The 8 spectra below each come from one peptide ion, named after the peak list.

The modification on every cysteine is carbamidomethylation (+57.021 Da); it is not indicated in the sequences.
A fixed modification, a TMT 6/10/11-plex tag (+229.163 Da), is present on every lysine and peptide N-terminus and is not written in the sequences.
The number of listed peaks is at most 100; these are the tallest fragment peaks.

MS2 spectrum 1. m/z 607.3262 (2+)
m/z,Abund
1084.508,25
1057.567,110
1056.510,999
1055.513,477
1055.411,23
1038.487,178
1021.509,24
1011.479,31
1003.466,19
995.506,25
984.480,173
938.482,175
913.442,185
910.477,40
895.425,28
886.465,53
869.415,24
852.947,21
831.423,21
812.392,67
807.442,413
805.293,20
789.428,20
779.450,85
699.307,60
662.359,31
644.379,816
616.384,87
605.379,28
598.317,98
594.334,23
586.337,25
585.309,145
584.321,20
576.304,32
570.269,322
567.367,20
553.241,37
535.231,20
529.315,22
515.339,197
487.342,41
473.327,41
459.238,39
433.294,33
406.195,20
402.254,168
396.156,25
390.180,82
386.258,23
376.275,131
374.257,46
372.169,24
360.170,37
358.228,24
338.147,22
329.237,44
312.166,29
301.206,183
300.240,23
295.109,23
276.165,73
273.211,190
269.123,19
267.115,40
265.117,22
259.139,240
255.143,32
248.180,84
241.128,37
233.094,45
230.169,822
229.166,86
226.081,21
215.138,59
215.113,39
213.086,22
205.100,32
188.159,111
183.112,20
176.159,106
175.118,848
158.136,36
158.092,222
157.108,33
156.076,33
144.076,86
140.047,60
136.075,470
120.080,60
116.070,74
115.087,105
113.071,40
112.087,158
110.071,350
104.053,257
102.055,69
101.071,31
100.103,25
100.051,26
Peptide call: ATLEYMTR (99%)
Intensity explained: 59%; Order not shown by the fragments: none
Fragment ions: 102.055 = imm(E), 104.053 = imm(M), 112.087 = imm(R-NH3), 136.075 = imm(Y), 157.108 = y(1)-H2O, 158.092 = y(1)-NH3, 175.118 = y(1), 205.100 = MT-CO internal, 215.138 = TL internal, 230.169 = whole tag, 233.094 = MT internal, 259.139 = y(2)-NH3, 267.115 = YM-CO internal, 273.211 = a(1), 276.165 = y(2), 295.109 = YM internal, 301.206 = b(1), 374.257 = a(2), 390.180 = y(3)-NH3, 396.156 = YMT internal, 402.254 = b(2), 406.195 = LEY internal, 487.342 = a(3), 515.339 = b(3), 553.241 = y(4)-NH3, 570.269 = y(4), 598.317 = p-H2O^2, 616.384 = a(4), 644.379 = b(4), 699.307 = y(5), 779.450 = a(5), 789.428 = b(5)-H2O, 807.442 = b(5), 812.392 = y(6), 895.425 = y(7)-H2O, 913.442 = y(7), 938.482 = b(6), 1021.509 = b(7)-H2O

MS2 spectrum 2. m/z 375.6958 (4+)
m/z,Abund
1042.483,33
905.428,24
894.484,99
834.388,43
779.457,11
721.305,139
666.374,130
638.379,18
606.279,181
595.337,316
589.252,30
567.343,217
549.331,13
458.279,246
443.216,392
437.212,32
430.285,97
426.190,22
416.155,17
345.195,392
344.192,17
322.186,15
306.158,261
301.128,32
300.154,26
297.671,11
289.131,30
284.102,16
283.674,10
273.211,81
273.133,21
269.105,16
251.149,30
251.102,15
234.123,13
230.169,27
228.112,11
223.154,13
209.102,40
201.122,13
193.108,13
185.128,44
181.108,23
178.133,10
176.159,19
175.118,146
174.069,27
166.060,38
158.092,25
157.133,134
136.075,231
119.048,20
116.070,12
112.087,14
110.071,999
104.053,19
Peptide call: DLHALDYHMR (99%)
Intensity explained: 93%; Order not shown by the fragments: none
Fragment ions: 104.053 = imm(M), 110.071 = imm(H), 112.087 = imm(R-NH3), 136.075 = imm(Y), 157.133 = AL-CO internal, 158.092 = y(1)-NH3, 175.118 = y(1), 181.108 = HA-CO internal, 185.128 = AL internal, 209.102 = HA internal, 223.154 = LH-CO internal, 230.169 = whole tag, 251.149 = LH internal, 269.105 = HM internal, 273.133 = YH-CO internal, 289.131 = y(2)-NH3, 300.154 = ALD internal, 301.128 = YH internal, 306.158 = y(2), 322.186 = LHA internal, 345.195 = b(1), 416.155 = DYH internal, 426.190 = y(3)-NH3, 430.285 = a(2), 437.212 = HALD internal, 443.216 = y(3), 458.279 = b(2), 567.343 = a(3), 589.252 = y(4)-NH3, 595.337 = b(3), 606.279 = y(4), 638.379 = a(4), 666.374 = b(4), 721.305 = y(5), 779.457 = b(5), 834.388 = y(6), 894.484 = b(6), 905.428 = y(7), 1042.483 = y(8)

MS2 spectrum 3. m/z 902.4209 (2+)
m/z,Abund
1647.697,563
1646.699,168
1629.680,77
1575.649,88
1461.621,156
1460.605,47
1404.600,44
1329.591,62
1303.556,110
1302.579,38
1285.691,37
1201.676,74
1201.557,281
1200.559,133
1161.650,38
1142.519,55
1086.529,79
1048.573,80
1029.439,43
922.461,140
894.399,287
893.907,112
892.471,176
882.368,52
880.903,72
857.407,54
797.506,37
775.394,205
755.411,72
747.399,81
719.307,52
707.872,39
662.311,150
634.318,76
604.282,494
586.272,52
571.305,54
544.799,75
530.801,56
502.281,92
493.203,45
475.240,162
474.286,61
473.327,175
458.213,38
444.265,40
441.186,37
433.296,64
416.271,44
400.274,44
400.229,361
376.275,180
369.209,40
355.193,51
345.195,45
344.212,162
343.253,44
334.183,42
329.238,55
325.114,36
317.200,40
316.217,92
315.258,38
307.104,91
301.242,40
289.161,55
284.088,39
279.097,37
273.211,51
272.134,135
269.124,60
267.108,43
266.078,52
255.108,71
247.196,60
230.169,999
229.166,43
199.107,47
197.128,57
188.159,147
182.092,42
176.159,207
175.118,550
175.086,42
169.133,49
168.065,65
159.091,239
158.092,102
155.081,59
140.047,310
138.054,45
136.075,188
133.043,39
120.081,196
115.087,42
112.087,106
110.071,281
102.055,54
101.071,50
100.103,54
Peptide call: NGTCLFYDEWNR (99%)
Intensity explained: 44%; Order not shown by the fragments: G2-T3
Fragment ions: 102.055 = imm(E), 112.087 = imm(R-NH3), 120.081 = imm(F), 133.043 = imm(C(cam)), 136.075 = imm(Y), 158.092 = y(1)-NH3, 159.091 = imm(W), 175.118 = y(1), 230.169 = whole tag, 272.134 = y(2)-NH3, 289.161 = y(2), 316.217 = a(1), 344.212 = b(1), 458.213 = y(3)-NH3, 474.286 = a(3), 475.240 = y(3), 502.281 = b(3), 586.272 = y(4)-H2O, 604.282 = y(4), 634.318 = a(4), 662.311 = b(4), 719.307 = y(5), 747.399 = a(5), 775.394 = b(5), 882.368 = y(6), 893.907 = p-NH3^2, 922.461 = b(6), 1029.439 = y(7), 1142.519 = y(8), 1200.559 = b(8), 1329.591 = b(9)

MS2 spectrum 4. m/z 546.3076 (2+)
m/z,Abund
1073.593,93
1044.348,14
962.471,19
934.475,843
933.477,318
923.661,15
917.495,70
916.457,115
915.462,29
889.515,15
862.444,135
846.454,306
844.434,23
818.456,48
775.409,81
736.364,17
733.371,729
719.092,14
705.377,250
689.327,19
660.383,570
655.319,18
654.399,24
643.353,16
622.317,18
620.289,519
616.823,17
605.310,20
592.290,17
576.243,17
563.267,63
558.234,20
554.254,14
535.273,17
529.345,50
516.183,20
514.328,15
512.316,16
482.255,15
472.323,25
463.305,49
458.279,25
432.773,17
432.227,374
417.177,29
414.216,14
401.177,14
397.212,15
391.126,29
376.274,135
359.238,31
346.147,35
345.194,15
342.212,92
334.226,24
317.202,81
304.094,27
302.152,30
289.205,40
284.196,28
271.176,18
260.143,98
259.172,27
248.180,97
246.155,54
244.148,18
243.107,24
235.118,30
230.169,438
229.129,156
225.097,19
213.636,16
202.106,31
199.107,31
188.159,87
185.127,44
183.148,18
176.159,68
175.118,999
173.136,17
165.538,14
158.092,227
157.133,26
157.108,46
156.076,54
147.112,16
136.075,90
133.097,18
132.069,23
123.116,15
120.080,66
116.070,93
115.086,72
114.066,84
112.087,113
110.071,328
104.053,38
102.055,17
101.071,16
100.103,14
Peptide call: SDMGLLAR (99%)
Intensity explained: 60%; Order not shown by the fragments: none
Fragment ions: 104.053 = imm(M), 112.087 = imm(R-NH3), 157.108 = y(1)-H2O, 157.133 = LA-CO internal, 158.092 = y(1)-NH3, 175.118 = y(1), 185.127 = LA internal, 229.129 = y(2)-NH3, 230.169 = whole tag, 246.155 = y(2), 284.196 = GLL internal, 289.205 = a(1), 302.152 = MGL internal, 304.094 = DMG internal, 317.202 = b(1), 342.212 = y(3)-NH3, 359.238 = y(3), 414.216 = b(2)-H2O, 417.177 = DMGL internal, 432.227 = b(2), 472.323 = y(4), 512.316 = y(5)-NH3, 529.345 = y(5), 535.273 = a(3), 563.267 = b(3), 592.290 = a(4), 620.289 = b(4), 643.353 = y(6)-NH3, 660.383 = y(6), 705.377 = a(5), 733.371 = b(5), 775.409 = y(7), 818.456 = a(6), 846.454 = b(6), 917.495 = b(7)

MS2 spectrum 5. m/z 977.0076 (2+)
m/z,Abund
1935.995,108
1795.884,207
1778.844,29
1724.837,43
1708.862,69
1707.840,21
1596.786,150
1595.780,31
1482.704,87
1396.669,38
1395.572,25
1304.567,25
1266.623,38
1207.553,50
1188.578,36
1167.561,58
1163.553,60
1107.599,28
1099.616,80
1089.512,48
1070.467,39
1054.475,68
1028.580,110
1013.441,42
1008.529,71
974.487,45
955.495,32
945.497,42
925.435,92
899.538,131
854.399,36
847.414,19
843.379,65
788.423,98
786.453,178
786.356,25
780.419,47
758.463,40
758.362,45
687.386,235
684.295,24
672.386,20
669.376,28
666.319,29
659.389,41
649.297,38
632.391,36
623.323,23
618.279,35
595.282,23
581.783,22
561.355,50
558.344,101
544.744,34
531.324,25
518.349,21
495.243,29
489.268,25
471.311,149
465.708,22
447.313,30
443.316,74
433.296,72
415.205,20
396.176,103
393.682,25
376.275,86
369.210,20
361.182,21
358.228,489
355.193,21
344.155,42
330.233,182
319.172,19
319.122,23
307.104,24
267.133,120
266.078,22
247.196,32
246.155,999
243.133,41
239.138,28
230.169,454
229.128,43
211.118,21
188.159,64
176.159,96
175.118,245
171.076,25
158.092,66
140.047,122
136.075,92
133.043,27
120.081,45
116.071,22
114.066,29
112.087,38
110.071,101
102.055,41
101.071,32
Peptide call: QISEVIEASTAAYDAR (99%)
Intensity explained: 59%; Order not shown by the fragments: S9-T10, A12-Y13
Fragment ions: 101.071 = imm(Q), 102.055 = imm(E), 112.087 = imm(R-NH3), 136.075 = imm(Y), 158.092 = y(1)-NH3, 175.118 = y(1), 229.128 = y(2)-NH3, 230.169 = whole tag, 243.133 = IE internal, 246.155 = y(2), 330.233 = a(1), 344.155 = y(3)-NH3, 358.228 = b(1), 361.182 = y(3), 443.316 = a(2), 471.311 = b(2), 558.344 = b(3), 595.282 = y(5), 649.297 = y(6)-NH3, 659.389 = a(4), 666.319 = y(6), 669.376 = b(4)-H2O, 687.386 = b(4), 758.463 = a(5), 786.453 = b(5), 854.399 = y(8), 899.538 = b(6), 925.435 = y(9), 1028.580 = b(7), 1054.475 = y(10), 1099.616 = b(8), 1167.561 = y(11), 1266.623 = y(12), 1482.704 = y(14), 1595.780 = y(15)

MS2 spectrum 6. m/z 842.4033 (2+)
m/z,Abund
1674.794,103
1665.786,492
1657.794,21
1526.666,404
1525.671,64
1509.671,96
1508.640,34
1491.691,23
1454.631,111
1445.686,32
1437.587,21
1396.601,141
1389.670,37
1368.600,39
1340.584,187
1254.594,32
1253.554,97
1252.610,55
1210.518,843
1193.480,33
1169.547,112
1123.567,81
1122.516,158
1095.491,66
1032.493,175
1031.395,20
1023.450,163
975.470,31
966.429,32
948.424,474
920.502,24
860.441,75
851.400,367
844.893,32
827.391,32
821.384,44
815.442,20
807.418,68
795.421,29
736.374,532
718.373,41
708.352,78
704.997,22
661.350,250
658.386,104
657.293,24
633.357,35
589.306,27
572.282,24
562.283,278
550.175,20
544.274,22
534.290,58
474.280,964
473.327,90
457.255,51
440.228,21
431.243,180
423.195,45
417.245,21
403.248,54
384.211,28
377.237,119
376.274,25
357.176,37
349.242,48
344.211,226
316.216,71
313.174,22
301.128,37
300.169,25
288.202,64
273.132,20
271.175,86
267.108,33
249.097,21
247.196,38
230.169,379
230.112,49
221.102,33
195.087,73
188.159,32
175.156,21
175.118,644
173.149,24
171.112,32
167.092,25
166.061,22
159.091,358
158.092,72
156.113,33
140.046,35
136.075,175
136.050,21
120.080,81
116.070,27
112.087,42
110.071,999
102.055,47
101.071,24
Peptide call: NSMVGDDFDWIR (99%)
Intensity explained: 60%; Order not shown by the fragments: none
Fragment ions: 112.087 = imm(R-NH3), 120.080 = imm(F), 158.092 = y(1)-NH3, 159.091 = imm(W), 175.118 = y(1), 230.169 = whole tag, 271.175 = y(2)-NH3, 288.202 = y(2), 300.169 = WI internal, 316.216 = a(1), 344.211 = b(1), 403.248 = a(2), 431.243 = b(2), 457.255 = y(3)-NH3, 474.280 = y(3), 534.290 = a(3), 544.274 = b(3)-H2O, 562.283 = b(3), 572.282 = y(4)-NH3, 589.306 = y(4), 633.357 = a(4), 661.350 = b(4), 718.373 = b(5), 736.374 = y(5), 851.400 = y(6), 948.424 = b(7), 966.429 = y(7), 1023.450 = y(8), 1095.491 = b(8), 1122.516 = y(9), 1210.518 = b(9), 1253.554 = y(10), 1340.584 = y(11), 1368.600 = a(10), 1396.601 = b(10), 1509.671 = b(11)

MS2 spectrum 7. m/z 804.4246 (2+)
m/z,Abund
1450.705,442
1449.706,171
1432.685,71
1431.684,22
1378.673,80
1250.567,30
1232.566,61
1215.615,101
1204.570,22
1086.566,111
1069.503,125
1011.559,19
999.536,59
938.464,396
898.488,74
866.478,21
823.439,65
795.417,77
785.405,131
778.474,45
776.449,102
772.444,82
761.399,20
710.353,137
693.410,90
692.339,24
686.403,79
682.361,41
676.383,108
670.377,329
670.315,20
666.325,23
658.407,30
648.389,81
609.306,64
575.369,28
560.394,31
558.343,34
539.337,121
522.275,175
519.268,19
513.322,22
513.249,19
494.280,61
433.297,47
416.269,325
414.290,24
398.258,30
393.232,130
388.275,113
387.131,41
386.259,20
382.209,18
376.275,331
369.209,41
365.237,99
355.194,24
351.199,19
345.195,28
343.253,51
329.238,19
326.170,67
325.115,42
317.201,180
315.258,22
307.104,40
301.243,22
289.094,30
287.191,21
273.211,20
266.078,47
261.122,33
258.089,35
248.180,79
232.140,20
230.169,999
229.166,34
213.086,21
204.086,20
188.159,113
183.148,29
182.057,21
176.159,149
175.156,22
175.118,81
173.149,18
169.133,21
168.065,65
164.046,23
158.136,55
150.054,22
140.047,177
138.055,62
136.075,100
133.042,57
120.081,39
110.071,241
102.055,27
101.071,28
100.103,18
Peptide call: YESTIDMYK (99%)
Intensity explained: 46%; Order not shown by the fragments: none
Fragment ions: 102.055 = imm(E), 136.075 = imm(Y), 230.169 = whole tag, 365.237 = a(1), 376.275 = y(1), 393.232 = b(1), 494.280 = a(2), 522.275 = b(2), 539.337 = y(2), 609.306 = b(3), 670.377 = y(3), 682.361 = a(4), 692.339 = b(4)-H2O, 710.353 = b(4), 785.405 = y(4), 795.417 = p-H2O^2, 823.439 = b(5), 898.488 = y(5), 938.464 = b(6), 999.536 = y(6), 1069.503 = b(7), 1086.566 = y(7), 1204.570 = a(8), 1215.615 = y(8), 1232.566 = b(8)

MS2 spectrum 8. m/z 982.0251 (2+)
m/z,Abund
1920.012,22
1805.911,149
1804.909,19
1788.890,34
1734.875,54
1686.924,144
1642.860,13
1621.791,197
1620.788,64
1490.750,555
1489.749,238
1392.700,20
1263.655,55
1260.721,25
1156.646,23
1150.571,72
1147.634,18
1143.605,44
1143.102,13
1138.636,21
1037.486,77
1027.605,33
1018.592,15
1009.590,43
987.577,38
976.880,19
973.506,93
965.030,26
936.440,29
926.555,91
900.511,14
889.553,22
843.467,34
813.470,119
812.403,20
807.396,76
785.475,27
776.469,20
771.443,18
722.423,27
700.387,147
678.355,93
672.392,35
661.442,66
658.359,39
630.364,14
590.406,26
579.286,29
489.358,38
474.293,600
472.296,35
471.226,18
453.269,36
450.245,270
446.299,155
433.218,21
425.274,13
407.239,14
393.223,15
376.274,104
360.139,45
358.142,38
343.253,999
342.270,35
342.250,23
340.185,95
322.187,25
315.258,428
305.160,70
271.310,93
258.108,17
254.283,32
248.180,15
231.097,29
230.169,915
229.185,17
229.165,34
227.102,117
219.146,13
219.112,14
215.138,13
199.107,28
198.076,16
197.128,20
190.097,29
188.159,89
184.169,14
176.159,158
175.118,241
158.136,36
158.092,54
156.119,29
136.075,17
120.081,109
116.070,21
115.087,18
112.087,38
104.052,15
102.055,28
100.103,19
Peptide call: LMPEIITEEVEGAFR (99%)
Intensity explained: 69%; Order not shown by the fragments: none
Fragment ions: 102.055 = imm(E), 104.052 = imm(M), 112.087 = imm(R-NH3), 120.081 = imm(F), 158.092 = y(1)-NH3, 175.118 = y(1), 197.128 = IT-H2O internal, 199.107 = PE-CO internal, 215.138 = IT internal, 219.112 = AF internal, 227.102 = PE internal, 230.169 = whole tag, 231.097 = TE internal, 258.108 = EGA internal, 305.160 = y(2)-NH3, 315.258 = a(1), 322.187 = y(2), 340.185 = PEI internal, 343.253 = b(1), 358.142 = MPE internal, 360.139 = TEE internal, 393.223 = y(3), 433.218 = y(4)-NH3, 446.299 = a(2), 450.245 = y(4), 453.269 = PEII internal, 471.226 = MPEI internal, 474.293 = b(2), 579.286 = y(5), 672.392 = a(4), 678.355 = y(6), 700.387 = b(4), 785.475 = a(5), 807.396 = y(7), 813.470 = b(5), 926.555 = b(6), 936.440 = y(8), 973.506 = p-NH3^2, 1009.590 = b(7)-H2O, 1027.605 = b(7), 1037.486 = y(9), 1138.636 = b(8)-H2O, 1150.571 = y(10), 1156.646 = b(8), 1263.655 = y(11), 1392.700 = y(12), 1489.749 = y(13), 1620.788 = y(14)

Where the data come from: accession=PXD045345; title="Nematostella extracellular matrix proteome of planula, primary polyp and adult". Organism: Nematostella vectensis. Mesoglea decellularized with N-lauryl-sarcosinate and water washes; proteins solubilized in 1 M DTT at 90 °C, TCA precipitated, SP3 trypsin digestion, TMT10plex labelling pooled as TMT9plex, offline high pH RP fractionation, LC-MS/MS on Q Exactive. The proteins were cleaved with trypsin. Data were collected on Q Exactive.